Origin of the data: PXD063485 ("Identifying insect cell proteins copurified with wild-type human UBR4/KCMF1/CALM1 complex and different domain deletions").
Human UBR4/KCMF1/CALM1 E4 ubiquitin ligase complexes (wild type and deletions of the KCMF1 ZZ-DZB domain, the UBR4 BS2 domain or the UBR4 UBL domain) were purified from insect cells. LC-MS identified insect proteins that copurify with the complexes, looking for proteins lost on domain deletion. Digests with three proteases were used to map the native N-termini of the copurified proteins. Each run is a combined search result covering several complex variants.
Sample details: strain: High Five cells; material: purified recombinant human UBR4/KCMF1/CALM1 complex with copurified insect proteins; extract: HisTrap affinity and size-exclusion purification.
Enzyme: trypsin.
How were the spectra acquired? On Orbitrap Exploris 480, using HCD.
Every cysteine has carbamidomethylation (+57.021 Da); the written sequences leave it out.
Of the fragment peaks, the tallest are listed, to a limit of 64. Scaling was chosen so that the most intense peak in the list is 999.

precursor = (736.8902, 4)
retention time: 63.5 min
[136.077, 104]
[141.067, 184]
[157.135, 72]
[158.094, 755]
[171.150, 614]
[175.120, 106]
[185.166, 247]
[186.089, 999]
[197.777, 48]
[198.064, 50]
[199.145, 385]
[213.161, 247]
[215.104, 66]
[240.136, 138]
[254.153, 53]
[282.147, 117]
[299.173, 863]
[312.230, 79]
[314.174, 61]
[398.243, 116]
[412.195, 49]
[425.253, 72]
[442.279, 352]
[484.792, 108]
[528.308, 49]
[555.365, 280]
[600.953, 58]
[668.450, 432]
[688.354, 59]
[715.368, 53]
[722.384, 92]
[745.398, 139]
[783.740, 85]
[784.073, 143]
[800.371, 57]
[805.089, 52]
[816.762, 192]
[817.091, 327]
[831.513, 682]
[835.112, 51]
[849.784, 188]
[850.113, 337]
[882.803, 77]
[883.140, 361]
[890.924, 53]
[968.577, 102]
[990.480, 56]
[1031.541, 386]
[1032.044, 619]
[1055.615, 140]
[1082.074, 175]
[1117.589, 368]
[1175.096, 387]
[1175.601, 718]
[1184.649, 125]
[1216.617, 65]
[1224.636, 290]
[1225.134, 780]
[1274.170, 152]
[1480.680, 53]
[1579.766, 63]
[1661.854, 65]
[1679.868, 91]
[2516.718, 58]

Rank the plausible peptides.
NAIVVVDATPFRQWYESHYLLPLGR (confidence 99%)

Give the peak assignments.
136.077 Y immonium | 158.094 a2 | 171.150 internal VV-CO | 175.120 y1 | 185.166 internal IV-CO | 186.089 b2 | 199.145 internal VV | 213.161 internal IV | 215.104 internal VD | 282.147 b3-NH3 | 299.173 b3 | 312.230 internal IVV | 314.174 internal VVD | 398.243 b4 | 425.253 y4-NH3 | 442.279 y4 | 484.792 y8²⁺ | 528.308 y9²⁺ | 555.365 y5 | 668.450 y6 | 715.368 internal PFRQW | 745.398 y18³⁺ | 783.740 y19³⁺ | 784.073 y19³⁺ M+1 | 816.762 y20³⁺ | 817.091 y20³⁺ M+1 | 831.513 y7 | 835.112 b21³⁺ | 849.784 y21³⁺ | 850.113 y21³⁺ M+1 | 882.803 y22³⁺ | 968.577 y8 | 1031.541 y16²⁺ | 1032.044 y16²⁺ M+1 | 1055.615 y9 | 1082.074 y17²⁺ | 1117.589 y18²⁺ | 1175.096 y19²⁺ | 1175.601 y19²⁺ M+1 | 1184.649 y10 | 1224.636 y20²⁺ | 1225.134 y20²⁺ M+1 | 1274.170 y21²⁺ | 1661.854 y13

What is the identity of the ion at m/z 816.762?
The ion y20³⁺ gives the peak at m/z 816.762; it corresponds to the last 20 residues (VDATPFRQWYESHYLLPLGR), charge 3+.